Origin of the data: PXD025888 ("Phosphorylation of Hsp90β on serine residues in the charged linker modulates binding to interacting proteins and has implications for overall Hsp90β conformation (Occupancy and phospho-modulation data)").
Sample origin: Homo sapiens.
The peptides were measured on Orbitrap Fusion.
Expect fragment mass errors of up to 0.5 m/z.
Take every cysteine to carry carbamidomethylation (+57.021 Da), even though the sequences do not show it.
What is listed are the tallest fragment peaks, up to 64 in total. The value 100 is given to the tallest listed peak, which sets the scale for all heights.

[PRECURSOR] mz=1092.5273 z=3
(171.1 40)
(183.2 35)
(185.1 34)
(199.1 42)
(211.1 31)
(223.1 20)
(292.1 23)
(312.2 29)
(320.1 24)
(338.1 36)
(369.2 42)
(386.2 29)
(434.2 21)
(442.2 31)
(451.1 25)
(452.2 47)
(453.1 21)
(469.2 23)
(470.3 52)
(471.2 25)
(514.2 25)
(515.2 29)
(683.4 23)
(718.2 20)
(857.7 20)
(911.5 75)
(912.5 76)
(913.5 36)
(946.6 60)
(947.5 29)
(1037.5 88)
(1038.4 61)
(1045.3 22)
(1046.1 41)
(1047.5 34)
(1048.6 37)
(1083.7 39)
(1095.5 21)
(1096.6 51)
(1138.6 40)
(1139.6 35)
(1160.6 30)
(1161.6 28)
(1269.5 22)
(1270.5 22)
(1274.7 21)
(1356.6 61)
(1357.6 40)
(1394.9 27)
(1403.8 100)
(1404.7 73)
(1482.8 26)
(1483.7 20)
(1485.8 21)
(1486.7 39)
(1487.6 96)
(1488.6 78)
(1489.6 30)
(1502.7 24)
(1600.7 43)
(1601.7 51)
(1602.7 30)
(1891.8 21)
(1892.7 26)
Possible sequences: {"TPIGTPAMNMATPTPGHIMSMTPEQLQAWR[+10.0083]": "99%"}
Modified residues: a heavy SILAC label on R30 | Elemental formula: C135[13C]6H225N35[15N]4O42S4 | Explained intensity: 50% | Taxon: Homo sapiens
Fragment ions: 171.1 = a2; 185.1 = y1; 199.1 = b2; 312.2 = b3; 369.2 = b4; 442.2 = y3; 452.2 = b5-H2O; 470.3 = b5; 683.4 = y5; 946.6 = y16 2+; 1037.5 = y8; 1038.4 = y8 M+1; 1045.3 = y18 2+; 1138.6 = y9; 1139.6 = y9 M+1; 1269.5 = y10; 1356.6 = y11; 1357.6 = y11 M+1; 1403.8 = y25 2+; 1482.8 = y27 2+; 1487.6 = y12; 1488.6 = y12 M+1; 1600.7 = y13; 1601.7 = y13 M+1; 1891.8 = y16; 1892.7 = y16 M+1